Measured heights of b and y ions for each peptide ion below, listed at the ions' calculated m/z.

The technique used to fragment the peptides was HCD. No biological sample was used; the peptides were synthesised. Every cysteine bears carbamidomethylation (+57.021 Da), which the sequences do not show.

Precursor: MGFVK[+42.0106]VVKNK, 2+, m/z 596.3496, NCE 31
(147.1128 160) [y_1]; (189.0692 290) [b_2]; (261.1557 509) [y_2];
(336.1376 839) [b_3]; (379.2502 110) [y_6 2+]; (389.2507 470) [y_3];
(428.7844 310) [y_7 2+]; (435.2061 120) [b_4]; (488.3191 400) [y_4];
(502.3186 519) [y_8 2+]; (530.8293 669) [y_9 2+]; (587.3875 470) [y_5];
(605.3116 210) [b_5]; (704.3800 260) [b_6]; (757.4930 999) [y_6];
(803.4484 130) [b_7]; (856.5615 529) [y_7]; (1003.6299 170) [y_8];
(1045.5863 80) [b_9]; (1060.6514 330) [y_9]

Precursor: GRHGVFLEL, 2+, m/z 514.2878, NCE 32
(132.1019 200) [y_1]; (204.6087 10) [b_4 2+]; (214.1299 50) [b_2];
(254.1430 130) [b_5 2+]; (327.6772 569) [b_6 2+]; (351.1888 30) [b_3];
(374.2286 20) [y_3]; (384.2192 400) [b_7 2+]; (408.2102 60) [b_4];
(448.7405 200) [b_8 2+]; (507.2786 519) [b_5]; (654.3470 999) [b_6];
(767.4311 460) [b_7]; (896.4737 260) [b_8]

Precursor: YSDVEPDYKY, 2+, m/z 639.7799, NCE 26
(182.0812 190) [y_1]; (251.1026 340) [b_2]; (310.1761 140) [y_2];
(366.1296 420) [b_3]; (465.1980 130) [b_4]; (473.2395 240) [y_3];
(588.2664 50) [y_4]; (594.2406 200) [b_5]; (685.3192 999) [y_5];
(806.3203 60) [b_7]; (814.3618 390) [y_6]; (913.4302 220) [y_7];
(969.3836 70) [b_8]; (1028.4572 649) [y_8]; (1097.4786 80) [b_9];
(1115.4891 490) [y_9]

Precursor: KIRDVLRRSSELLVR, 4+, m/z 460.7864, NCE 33
(175.1190 224) [y_1]; (257.1608 17) [b_4 2+]; (274.1874 86) [y_2];
(346.5612 17) [b_8 3+]; (387.2714 138) [y_3]; (443.2771 999) [y_11 3+];
(447.5967 121) [b_11 3+]; (481.6194 34) [y_12 3+]; (485.2914 52) [b_12 3+];
(500.3555 86) [y_4]; (513.3143 224) [b_4]; (522.9861 103) [b_13 3+];
(556.0089 34) [b_14 3+]; (606.3702 17) [b_10 2+]

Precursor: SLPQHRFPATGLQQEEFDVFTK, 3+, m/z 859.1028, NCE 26
(147.1128 125) [y_1]; (201.1234 187) [b_2]; (248.1605 312) [y_2];
(395.2289 312) [y_3]; (433.7352 62) [b_7 2+]; (494.2973 312) [y_4];
(517.7802 125) [b_9 2+]; (568.3040 62) [b_10 2+]; (596.8147 187) [b_11 2+];
(609.3243 125) [y_5]; (653.3568 312) [b_12 2+]; (717.3860 437) [b_13 2+];
(719.3947 125) [b_6]; (756.3926 187) [y_6]; (781.4153 250) [b_14 2+];
(845.9366 187) [b_15 2+]; (855.4227 312) [y_15 2+]; (866.4631 187) [b_7];
(885.4352 312) [y_7]; (910.4579 125) [b_16 2+]; (928.9569 62) [y_16 2+];
(1007.0074 187) [y_17 2+]; (1014.4778 437) [y_8]; (1041.5056 375) [b_18 2+];
(1075.5369 437) [y_18 2+]; (1091.0398 187) [b_19 2+]; (1139.5662 187) [y_19 2+];
(1142.5364 500) [y_9]; (1164.5740 62) [b_20 2+]; (1188.0925 999) [y_20 2+];
(1215.0979 125) [b_21 2+]; (1270.5950 312) [y_10]; (1305.7062 187) [b_12];
(1440.7006 125) [y_12]

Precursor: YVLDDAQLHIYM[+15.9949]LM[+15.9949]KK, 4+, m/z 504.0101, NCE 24
(263.1390 250) [b_2]; (469.9211 20) [y_11 3+]; (508.2634 60) [y_12 3+];
(546.6057 120) [y_13 3+]; (548.2881 40) [y_8 2+]; (584.3004 999) [y_14 3+];
(604.8301 50) [y_9 2+]; (617.3232 70) [y_15 3+]; (668.8594 60) [y_10 2+];
(704.3780 90) [y_11 2+]; (761.8915 350) [y_12 2+]; (819.4049 380) [y_13 2+];
(875.9470 20) [y_14 2+]

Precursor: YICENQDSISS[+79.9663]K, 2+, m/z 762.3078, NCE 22
(277.1547 350) [b_2]; (314.1112 40) [y_2]; (401.1432 150) [y_3];
(437.1853 190) [b_3]; (514.2272 40) [y_4]; (566.2279 230) [b_4];
(601.2593 100) [y_5]; (624.2341 999) [y_10 2+]; (680.2708 60) [b_5];
(680.7762 120) [y_11 2+]; (716.2863 120) [y_6]; (808.3294 60) [b_6];
(844.3448 40) [y_7]; (923.3564 60) [b_7]; (958.3878 200) [y_8];
(1010.3884 40) [b_8]; (1087.4303 180) [y_9]; (1123.4724 90) [b_9];
(1210.5045 30) [b_10]; (1247.4609 589) [y_10]

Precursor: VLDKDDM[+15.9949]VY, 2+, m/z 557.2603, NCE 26
(182.0812 659) [y_1]; (213.1598 260) [b_2]; (281.1496 160) [y_2];
(328.1867 30) [b_3]; (343.6714 10) [b_6 2+]; (417.1891 420) [b_7 2+];
(428.1850 10) [y_3]; (466.7233 80) [b_8 2+]; (507.7260 20) [y_8 2+];
(571.3086 20) [b_5]; (686.3356 80) [b_6]; (786.3339 50) [y_6];
(833.3710 999) [b_7]; (901.3608 679) [y_7]; (932.4393 609) [b_8];
(1014.4448 210) [y_8]

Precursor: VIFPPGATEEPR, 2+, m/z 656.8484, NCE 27
(213.1598 160) [b_2]; (272.1717 70) [y_2]; (360.2282 30) [b_3];
(428.7116 90) [y_8 2+]; (477.2380 999) [y_9 2+]; (550.7722 170) [y_10 2+];
(759.3632 20) [y_7]; (856.4159 220) [y_8]; (953.4687 230) [y_9];
(1100.5371 70) [y_10]